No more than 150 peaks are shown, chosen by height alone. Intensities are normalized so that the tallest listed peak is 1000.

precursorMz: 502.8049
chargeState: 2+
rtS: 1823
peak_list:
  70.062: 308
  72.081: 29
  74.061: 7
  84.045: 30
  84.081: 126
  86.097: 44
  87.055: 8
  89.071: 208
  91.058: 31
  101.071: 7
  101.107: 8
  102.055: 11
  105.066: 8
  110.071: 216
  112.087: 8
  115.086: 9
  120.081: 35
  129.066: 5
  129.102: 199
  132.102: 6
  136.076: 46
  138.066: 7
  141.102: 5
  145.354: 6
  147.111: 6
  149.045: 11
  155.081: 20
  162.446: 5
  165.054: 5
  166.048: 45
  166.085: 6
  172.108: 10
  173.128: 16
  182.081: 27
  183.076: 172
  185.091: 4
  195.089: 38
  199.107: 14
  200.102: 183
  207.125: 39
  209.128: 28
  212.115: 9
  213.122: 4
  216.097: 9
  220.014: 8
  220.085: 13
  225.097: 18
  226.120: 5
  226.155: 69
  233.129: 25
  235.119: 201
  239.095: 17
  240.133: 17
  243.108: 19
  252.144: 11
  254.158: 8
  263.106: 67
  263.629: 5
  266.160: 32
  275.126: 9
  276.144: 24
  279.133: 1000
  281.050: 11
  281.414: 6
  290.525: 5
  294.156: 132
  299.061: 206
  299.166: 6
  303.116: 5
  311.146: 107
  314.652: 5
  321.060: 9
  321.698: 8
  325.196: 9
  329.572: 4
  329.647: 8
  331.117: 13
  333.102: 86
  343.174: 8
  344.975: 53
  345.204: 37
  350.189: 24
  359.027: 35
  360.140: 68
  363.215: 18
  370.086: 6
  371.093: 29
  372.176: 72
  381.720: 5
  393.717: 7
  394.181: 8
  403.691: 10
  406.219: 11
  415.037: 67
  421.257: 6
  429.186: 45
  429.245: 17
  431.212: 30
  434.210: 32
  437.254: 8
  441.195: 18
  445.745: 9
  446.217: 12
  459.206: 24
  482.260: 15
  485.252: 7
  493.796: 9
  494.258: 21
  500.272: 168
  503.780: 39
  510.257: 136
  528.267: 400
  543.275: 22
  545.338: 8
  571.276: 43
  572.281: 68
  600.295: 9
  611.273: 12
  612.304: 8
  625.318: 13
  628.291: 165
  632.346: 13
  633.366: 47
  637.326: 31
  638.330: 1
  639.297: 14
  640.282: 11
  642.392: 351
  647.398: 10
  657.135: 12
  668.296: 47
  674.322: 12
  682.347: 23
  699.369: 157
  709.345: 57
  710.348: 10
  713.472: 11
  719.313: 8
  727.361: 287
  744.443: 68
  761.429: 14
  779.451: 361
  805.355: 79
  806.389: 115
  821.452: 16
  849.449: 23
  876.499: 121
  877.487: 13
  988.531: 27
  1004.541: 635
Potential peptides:
  KPHPSRGLL (0.85)
Chemical formula: C45H77N15O11; Theoretical neutral mass: 1003.5927 Da; Precursor error: +2.5 ppm; Share of listed intensity explained: 17%; Backbone bonds with an ion: 5 of 8; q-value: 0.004; Source protein: Mitogen-activated protein kinase kinase kinase 12 (MAP3K12, Q12852); Position in protein: 473-481; Species: Homo sapiens; Residues whose order the peaks leave open: S5-L8
Assignments:
immonium K-NH3 84.08
immonium L/I 86.10
a1 101.11
immonium H 110.07
immonium R-NH3 112.09
y1 132.10
b2-NH3 209.13
b2 226.16
y6²⁺ 321.70
b3-H2O 345.20
b3 363.22
y7-NH3²⁺ 381.72
b8²⁺ 437.25
precursor-H2O²⁺ 493.80
y5 545.34
y6 642.39
y7 779.45
y8 876.50
Likely also present: AQPHHGVPY [z=2] - y1 182.08, b2 200.10, y2 279.13, b5 571.28, y5 572.28, b6 628.29, y6 709.35, b7 727.36, y7 806.39

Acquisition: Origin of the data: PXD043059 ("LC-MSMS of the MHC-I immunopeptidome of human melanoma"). Species: Homo sapiens. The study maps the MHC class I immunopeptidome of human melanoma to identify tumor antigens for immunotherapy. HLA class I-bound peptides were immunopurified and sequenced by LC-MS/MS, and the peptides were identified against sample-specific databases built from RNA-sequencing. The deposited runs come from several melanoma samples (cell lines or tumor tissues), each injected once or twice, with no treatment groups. The sample: extract: MHC class I immunoprecipitated peptides. Data were acquired on peptides that had not been treated with a protease. Mass spectrometer: orbitrap.